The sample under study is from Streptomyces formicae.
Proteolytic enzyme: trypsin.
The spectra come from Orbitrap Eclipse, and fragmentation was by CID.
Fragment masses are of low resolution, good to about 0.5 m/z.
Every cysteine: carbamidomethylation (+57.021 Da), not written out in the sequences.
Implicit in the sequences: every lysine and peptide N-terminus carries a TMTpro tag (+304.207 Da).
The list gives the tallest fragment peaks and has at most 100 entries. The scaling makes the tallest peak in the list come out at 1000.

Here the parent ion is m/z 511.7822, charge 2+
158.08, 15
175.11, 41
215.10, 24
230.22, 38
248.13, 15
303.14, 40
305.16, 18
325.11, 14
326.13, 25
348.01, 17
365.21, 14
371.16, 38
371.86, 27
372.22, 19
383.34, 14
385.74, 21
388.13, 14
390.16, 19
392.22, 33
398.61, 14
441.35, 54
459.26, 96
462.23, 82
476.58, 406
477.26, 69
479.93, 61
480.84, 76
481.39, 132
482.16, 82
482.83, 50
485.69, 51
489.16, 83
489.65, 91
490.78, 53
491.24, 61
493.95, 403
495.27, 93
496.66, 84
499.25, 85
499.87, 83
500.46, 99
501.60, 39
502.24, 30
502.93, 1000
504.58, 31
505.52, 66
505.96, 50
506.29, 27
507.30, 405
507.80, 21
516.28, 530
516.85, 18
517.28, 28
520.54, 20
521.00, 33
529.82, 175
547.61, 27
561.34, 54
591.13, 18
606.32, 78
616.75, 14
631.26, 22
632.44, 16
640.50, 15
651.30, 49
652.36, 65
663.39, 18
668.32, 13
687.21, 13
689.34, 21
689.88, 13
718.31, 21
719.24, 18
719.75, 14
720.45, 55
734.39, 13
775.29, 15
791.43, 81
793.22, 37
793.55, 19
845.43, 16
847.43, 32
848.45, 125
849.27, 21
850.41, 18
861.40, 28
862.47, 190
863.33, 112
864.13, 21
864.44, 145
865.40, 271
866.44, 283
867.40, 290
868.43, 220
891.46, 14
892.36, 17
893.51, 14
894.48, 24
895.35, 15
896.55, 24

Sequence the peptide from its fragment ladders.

With a charge of 2+, the precursor at m/z 511.7822 amounts to 1021.550 Da as a neutral molecule.

y series, read from the C-terminus, beginning at water plus a proton (19.018):
y1 175.11: +156.09 = R
y 516.28: +341.17 = a gap that this step does not resolve
y 631.26: +114.98 = D
The whole peptide (MH+) lies 391.30 above the last y ion, matching S with the terminal +304.21

With a proton (1.007) as the starting point, the b ladder from the N-terminus reads:
b1 392.22: +391.21 = S with the terminal +304.21
b2 507.30: +115.08 = D
b3 606.32: +99.02 = V
b5 791.43: +185.11 = maybe A + N, or G + Q; order not shown
b6 848.45: +57.02 = G
Going from the last b ion to the whole peptide (MH+ minus water): 156.10 = R

So far the sequence reads SDV<185.11>GR, with masses in place of the unread parts.

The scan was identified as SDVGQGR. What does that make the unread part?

185.11 Da is GQ, whose residues add up to 185.080.
Its calculated mass is 1021.548 Da, and the precursor gives 1021.550.

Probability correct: 99%
Fragment ions: precursor-H2O^2+ 502.93; y5 516.28; b2 507.30; b6 848.45; y5-NH3 499.25; b2-H2O 489.16; b5 791.43; b3 606.32; y1 175.11; b1 392.22; y2-NH3 215.10; y6 631.26; b6 13C 849.27